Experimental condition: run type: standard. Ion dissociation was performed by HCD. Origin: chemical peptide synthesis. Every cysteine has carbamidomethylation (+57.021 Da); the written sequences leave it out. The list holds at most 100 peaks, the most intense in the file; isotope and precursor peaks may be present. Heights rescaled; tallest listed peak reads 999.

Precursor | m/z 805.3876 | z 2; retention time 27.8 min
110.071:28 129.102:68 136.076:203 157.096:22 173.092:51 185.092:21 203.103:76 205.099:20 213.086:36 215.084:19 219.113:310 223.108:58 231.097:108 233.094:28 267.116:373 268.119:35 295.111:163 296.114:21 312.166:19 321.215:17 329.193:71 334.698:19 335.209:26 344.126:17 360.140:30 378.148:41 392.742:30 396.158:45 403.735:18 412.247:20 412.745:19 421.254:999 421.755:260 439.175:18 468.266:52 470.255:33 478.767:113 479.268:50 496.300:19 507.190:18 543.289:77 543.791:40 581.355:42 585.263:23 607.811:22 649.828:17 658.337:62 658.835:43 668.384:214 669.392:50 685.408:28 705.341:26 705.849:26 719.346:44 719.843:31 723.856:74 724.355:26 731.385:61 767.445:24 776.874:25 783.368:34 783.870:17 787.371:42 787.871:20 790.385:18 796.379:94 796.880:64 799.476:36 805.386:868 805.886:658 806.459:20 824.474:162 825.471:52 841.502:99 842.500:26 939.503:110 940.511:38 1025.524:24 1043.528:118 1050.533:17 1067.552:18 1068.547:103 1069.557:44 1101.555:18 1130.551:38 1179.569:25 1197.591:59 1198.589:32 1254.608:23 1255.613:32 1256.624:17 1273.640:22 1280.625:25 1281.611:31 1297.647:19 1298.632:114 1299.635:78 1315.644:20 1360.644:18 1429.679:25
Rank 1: YMTEEDGVSLRRPG 99%
Molecular formula: C67H108N20O24S | Theoretical neutral mass: 1608.7566 Da | Precursor error: +2.5 ppm | Bond coverage: 10 of 13 | Neutral mass: 1608.761 Da
Ions assigned:
int GV-CO 129.102
immonium Y 136.076
int GV 157.096
y2 173.092
int TE-CO 203.103
int MT-CO 205.099
int TE-H2O 213.086
int MT-H2O 215.084
int TE 231.097
int MT 233.094
a2 267.116
a2 isotope 268.119
b2 295.111
b2 isotope 296.114
y3-NH3 312.166
y3 329.193
int TEE 360.140
b3-H2O 378.148
y7++ 392.742
b3 396.158
y8-H2O++ 412.247
y8-H2O++ isotope 412.745
y8++ 421.254
y8++ isotope 421.755
y4-NH3 468.266
y9-NH3++ 470.255
y9++ 478.767
y9++ isotope 479.268
b4-H2O 507.190
y10++ 543.289
y10++ isotope 543.791
y5-NH3 581.355
y11++ 607.811
y12-NH3++ 649.828
y12++ 658.337
y12++ isotope 658.835
y6-NH3 668.384
y6-NH3 isotope 669.392
y6 685.408
b12++ 719.346
b12++ isotope 719.843
y13++ 723.856
y13++ isotope 724.355
y7-NH3 767.445
precursor-H2O++ 796.379
precursor-H2O++ isotope 796.880
precursor++ 805.386
precursor++ isotope 805.886
y8-NH3 824.474
y8-NH3 isotope 825.471
y8 841.502
y8 isotope 842.500
y9-NH3 939.503
y9-NH3 isotope 940.511
y10-H2O 1067.552
y10-NH3 1068.547
y10-NH3 isotope 1069.557
y11-NH3 1197.591
y11-NH3 isotope 1198.589
y12-H2O 1297.647
y12-NH3 1298.632
y12-NH3 isotope 1299.635
y12 1315.644
y13-NH3 1429.679